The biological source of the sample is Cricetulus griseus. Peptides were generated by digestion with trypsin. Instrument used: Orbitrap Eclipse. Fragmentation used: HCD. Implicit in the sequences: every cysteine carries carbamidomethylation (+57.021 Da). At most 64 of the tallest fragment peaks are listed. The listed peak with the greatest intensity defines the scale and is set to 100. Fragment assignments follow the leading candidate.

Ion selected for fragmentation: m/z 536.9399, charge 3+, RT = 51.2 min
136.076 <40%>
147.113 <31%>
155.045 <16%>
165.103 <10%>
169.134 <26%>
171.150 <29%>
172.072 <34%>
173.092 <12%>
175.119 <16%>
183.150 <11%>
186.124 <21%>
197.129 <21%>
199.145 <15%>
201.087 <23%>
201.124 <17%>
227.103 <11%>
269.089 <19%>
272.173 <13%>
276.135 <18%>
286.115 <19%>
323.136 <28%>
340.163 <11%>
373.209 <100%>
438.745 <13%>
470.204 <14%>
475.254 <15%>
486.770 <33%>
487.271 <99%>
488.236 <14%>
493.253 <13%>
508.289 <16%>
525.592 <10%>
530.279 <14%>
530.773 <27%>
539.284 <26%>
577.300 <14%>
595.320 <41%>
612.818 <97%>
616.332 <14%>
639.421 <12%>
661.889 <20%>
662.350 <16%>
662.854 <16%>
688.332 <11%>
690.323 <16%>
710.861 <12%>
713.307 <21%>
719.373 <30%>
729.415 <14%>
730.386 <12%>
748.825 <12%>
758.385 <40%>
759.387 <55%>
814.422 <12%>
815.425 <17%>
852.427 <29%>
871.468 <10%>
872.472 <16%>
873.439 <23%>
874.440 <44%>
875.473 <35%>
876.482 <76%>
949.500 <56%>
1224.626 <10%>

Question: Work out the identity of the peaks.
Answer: y3+ (373.21); y10++ (612.82); y8+ (949.50); Imm-Y (136.08); b2+ (172.07); y1+ (147.11); y12++ (719.37); y9-NH3++ (530.77); y9++ (539.28); b3+ (286.12); b3-NH3+ (269.09); y11++ 13C (662.85); b2-NH3+ (155.05); y11++ (662.35); y8++ (475.25); y9-H2O++ (530.28); y6+ (729.42); y5+ (616.33); y4+ (488.24); y12-NH3++ (710.86); y10+ (1224.63)

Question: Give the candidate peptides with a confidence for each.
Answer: GNNVFQGYLKDPEK (prob. 99%)

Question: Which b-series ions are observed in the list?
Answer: b2 and b3.